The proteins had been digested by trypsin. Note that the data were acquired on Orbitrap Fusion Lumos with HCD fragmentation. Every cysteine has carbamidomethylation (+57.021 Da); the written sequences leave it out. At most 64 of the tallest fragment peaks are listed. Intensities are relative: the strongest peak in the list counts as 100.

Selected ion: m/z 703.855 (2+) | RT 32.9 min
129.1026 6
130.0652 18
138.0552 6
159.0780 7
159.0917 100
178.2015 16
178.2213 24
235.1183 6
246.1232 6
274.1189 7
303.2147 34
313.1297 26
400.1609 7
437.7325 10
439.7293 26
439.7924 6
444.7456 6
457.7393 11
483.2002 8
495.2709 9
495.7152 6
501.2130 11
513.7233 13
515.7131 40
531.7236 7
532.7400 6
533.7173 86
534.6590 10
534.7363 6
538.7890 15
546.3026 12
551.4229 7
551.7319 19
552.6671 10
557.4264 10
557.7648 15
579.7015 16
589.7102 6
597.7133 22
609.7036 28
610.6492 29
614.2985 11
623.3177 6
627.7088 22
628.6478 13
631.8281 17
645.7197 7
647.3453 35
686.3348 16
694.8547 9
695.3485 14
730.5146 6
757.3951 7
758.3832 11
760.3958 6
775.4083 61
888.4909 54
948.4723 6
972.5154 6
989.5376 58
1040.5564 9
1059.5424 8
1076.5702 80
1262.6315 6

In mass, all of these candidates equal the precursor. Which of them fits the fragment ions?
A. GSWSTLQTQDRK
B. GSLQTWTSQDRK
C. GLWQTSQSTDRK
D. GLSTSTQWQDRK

A fits best.

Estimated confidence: high
Explained peaks:
- y1-H2O, 129.1026
- imm W, 159.0917
- int. SW-CO, 246.1232
- int. SW, 274.1189
- y2, 303.2147
- b3-H2O, 313.1297
- b4-H2O, 400.1609
- y7^2, 444.7456
- y8^2, 495.2709
- b5-H2O, 501.2130
- y9^2, 538.7890
- y4, 546.3026
- b6-H2O, 614.2985
- y10-NH3^2, 623.3177
- y10^2, 631.8281
- y5, 647.3453
- parent-H2O^2, 694.8547
- parent-NH3^2, 695.3485
- y6-H2O, 757.3951
- y6-NH3, 758.3832
- y6, 775.4083
- y7, 888.4909
- y8-NH3, 972.5154
- y8, 989.5376
- y9-NH3, 1059.5424
- y9, 1076.5702
- y10, 1262.6315